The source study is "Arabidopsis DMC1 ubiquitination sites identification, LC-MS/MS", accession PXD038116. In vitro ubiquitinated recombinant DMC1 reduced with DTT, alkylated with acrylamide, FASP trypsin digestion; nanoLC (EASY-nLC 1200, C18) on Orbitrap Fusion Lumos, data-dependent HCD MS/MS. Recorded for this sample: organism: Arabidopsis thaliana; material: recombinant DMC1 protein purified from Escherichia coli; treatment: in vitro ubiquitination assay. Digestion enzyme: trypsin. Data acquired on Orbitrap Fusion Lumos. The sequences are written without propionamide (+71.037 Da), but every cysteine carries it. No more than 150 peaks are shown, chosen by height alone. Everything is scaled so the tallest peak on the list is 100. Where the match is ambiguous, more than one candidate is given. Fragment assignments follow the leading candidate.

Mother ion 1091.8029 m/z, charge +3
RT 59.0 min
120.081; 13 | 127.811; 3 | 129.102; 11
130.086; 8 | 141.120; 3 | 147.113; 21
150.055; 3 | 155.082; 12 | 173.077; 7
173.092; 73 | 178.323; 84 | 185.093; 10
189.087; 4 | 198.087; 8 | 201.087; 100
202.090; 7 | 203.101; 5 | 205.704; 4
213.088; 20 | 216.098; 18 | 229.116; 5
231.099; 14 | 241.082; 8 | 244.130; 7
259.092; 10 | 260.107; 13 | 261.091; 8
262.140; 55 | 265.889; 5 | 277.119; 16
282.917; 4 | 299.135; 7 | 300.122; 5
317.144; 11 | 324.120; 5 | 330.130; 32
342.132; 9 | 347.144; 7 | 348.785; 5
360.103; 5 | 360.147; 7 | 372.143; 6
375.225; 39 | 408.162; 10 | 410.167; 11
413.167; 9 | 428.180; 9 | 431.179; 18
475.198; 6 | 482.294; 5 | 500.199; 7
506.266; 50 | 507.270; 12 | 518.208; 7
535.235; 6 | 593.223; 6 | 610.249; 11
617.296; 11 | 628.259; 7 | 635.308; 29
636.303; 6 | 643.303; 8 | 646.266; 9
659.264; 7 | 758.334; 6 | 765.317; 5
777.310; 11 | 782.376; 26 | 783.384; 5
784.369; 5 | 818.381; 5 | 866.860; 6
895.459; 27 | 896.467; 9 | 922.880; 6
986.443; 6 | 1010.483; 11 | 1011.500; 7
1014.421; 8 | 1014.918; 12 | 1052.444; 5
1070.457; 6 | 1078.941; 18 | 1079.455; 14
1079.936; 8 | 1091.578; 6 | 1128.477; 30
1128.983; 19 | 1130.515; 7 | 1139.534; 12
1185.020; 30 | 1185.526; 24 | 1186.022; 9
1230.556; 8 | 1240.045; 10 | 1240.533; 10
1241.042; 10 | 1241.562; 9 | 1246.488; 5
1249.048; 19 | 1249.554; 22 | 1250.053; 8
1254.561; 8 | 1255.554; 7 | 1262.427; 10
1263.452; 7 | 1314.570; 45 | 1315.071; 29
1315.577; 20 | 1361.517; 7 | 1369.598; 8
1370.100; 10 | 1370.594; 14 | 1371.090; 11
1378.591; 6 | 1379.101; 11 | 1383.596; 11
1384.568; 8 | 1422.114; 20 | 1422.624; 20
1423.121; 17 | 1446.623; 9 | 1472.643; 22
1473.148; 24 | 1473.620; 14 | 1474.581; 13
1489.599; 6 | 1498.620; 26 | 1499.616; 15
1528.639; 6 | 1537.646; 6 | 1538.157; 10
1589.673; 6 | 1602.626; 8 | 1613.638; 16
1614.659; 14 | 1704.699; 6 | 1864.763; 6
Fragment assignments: 120.081: imm F, 129.102: y1-H2O+, 130.086: y1-NH3+, 147.113: y1+, 173.092: a2+, 189.087: internal TS, 198.087: internal SQ-H2O, 201.087: b2+, 202.090: b2+ isotope, 203.101: internal ET-CO, 213.088: internal ET-H2O, 216.098: internal SQ, 229.116: internal VE, 231.099: internal ET, 241.082: internal EE-H2O, 244.130: y2-H2O+, 259.092: internal EE, 260.107: internal QM, 261.091: internal EM, 262.140: y2+, 277.119: internal FE, 299.135: internal TSQ-H2O, 317.144: internal TSQ, 330.130: b3+, 360.103: internal EN[+0.9840]D, 375.225: y3+, 408.162: internal FEM, 413.167: b4-H2O+, 431.179: b4+, 475.198: internal SQMQ, 500.199: b5-H2O+, 506.266: y4+, 507.270: y4+ isotope, 518.208: b5+, 617.296: y5-H2O+, 628.259: b6-H2O+, 635.308: y5+, 646.266: b6+, 777.310: b7+, 782.376: y6+, 783.384: y6+ isotope, 895.459: y7+, 896.467: y7+ isotope, 1010.483: y8+, 1014.421: y16++, 1014.918: y16++ isotope, 1078.941: y17++, 1128.477: y18++, 1128.983: y18++ isotope, 1139.534: y9+, 1185.020: y19++, 1185.526: y19++ isotope, 1186.022: y19++ 2nd isotope, 1240.045: y20-H2O++, 1249.048: y20++, 1249.554: y20++ isotope, 1250.053: y20++ 2nd isotope, 1254.561: y10+, 1255.554: y10+ isotope, 1314.570: y21++, 1315.071: y21++ isotope, 1315.577: y21++ 2nd isotope, 1369.598: y22-H2O++, 1370.100: y22-H2O++ isotope, 1370.594: y22-H2O++ 2nd isotope, 1371.090: y22-H2O++ 3rd isotope, 1378.591: y22++, 1379.101: y22++ isotope, 1383.596: y11+, 1384.568: b23++, 1422.114: y23++, 1422.624: y23++ isotope, 1423.121: y23++ 2nd isotope, 1472.643: y24++, 1473.148: y24++ isotope, 1498.620: y12+, 1499.616: y12+ isotope, 1528.639: y25-NH3++, 1613.638: y13+
Call: AEETSQMQLVEREEN[+0.9840]DEDEDLFEMIDK
Certainty: near certain
Alternatives: n/a
Modified residues: deamidation on N15
Calculated monoisotopic mass: 3272.3861 Da
Mass error: +0.2 ppm
Intensity explained: 73%
Backbone bonds with an ion: 23 of 26